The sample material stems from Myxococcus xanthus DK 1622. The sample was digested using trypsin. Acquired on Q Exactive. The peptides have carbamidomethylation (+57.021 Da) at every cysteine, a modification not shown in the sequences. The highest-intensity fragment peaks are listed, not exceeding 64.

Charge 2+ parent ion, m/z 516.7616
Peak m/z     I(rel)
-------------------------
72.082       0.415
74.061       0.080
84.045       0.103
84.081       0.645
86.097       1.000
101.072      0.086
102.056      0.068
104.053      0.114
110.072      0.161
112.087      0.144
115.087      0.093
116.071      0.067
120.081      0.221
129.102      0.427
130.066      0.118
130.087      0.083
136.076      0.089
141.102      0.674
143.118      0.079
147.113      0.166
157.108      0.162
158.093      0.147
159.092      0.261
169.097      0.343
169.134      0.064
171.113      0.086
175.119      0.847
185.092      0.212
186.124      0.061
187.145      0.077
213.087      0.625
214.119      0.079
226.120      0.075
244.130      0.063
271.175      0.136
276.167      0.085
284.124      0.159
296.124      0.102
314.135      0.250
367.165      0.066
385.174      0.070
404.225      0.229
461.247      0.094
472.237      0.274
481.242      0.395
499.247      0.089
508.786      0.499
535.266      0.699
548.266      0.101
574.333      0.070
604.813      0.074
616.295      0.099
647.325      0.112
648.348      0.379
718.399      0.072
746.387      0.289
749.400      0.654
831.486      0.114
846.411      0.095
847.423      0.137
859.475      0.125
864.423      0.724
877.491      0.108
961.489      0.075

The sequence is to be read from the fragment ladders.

The 2+ precursor at m/z 516.7616 corresponds to a neutral mass of 1031.509 Da.

Beginning at water plus a proton (19.018), read the y ions from the C-terminus:
y1 175.119: +156.101 = R
y2 276.167: +101.048 = T
y3 404.225: +128.058 = Q
y4 535.266: +131.041 = M
y5 648.348: +113.082 = L/I
y6 749.400: +101.052 = T
y7 864.423: +115.023 = D
From the final y ion to the whole peptide (MH+): 168.09 = a gap that fits A + P (order open)

From the N-terminus, the b series, with one proton (1.007) as its origin:
b2 169.097: +168.090 = a gap that fits A + P (order open)
b3 284.124: +115.027 = D
b4 385.174: +101.050 = T

That gives [168.090]DTLMQTR; these steps do not settle the rest. I and L are not distinguished.

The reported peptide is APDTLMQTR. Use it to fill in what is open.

- AP: calculated 168.090, observed 168.090
Its calculated mass is 1031.507 Da, and the precursor gives 1031.509.

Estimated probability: 0.99
Peak annotations:
imm L/I: 86.097
y1: 175.119
y7: 864.423
y4: 535.266
a2: 141.102
y6: 749.400
int. PD: 213.087
y8^2: 481.242
y5: 648.348
b2: 169.097
y8-H2O^2: 472.237
int. PDT: 314.135
y3: 404.225
int. PD-CO: 185.092
y1-H2O: 157.108
b3: 284.124
y1-NH3: 158.093
imm R-NH3: 112.087
imm M: 104.053
imm Q-NH3: 84.045
int. PDT-H2O: 296.124
y7-H2O: 846.411
imm Q: 101.072
y2: 276.167
imm T: 74.061
b4: 385.174
b4-H2O: 367.165